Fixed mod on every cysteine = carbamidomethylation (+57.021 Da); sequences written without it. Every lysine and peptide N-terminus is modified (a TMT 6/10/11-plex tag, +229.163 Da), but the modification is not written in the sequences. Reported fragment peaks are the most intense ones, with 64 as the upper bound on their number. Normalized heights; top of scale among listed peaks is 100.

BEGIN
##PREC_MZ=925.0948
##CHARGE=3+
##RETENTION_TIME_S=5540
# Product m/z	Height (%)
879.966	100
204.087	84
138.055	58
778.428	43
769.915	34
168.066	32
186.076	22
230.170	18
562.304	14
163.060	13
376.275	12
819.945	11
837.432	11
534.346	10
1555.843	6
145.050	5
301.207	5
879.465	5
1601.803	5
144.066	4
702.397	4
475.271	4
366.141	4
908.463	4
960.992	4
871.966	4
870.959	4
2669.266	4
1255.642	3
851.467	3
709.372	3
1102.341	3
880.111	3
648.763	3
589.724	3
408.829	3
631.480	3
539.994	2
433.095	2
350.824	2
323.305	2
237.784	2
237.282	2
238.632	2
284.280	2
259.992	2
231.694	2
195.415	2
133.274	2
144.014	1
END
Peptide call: ASSSFQAN(HexNAc2Hex5)GTK as its M+1 isotope [90%]
Cleavages seen: 8 of 10
Observed mass: 2772.263 Da (M+1 peak)
Order not fixed by the main ion series: G9-T10
Peak identities: y1 376.275; y3 534.346; y10 1255.642; b1 301.207; b3 475.271; b4 562.304; b5 709.372; b6 837.432; b7 908.463; y5-NH3 702.397; ox HexNAc fragment 138.055; ox HexNAc fragment 144.066; ox HexNAc-2H2O 168.066; ox HexNAc-H2O 186.076; ox HexNAc 204.087; ox HexHexNAc 366.141; Y0^2 778.428; Y1^2 879.966; Y0 1555.843; cleaved tag 230.170

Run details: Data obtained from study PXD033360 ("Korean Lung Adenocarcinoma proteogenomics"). Material from Homo sapiens was analysed. Experimental condition: material: lung tissue; clinical group: never-smoker lung adenocarcinoma without EGFR or ALK alteration; extract: tryptic peptides, high-pH reversed-phase fraction, global proteome; fraction: 16. The sample was digested using trypsin. Acquired on Q Exactive with HCD.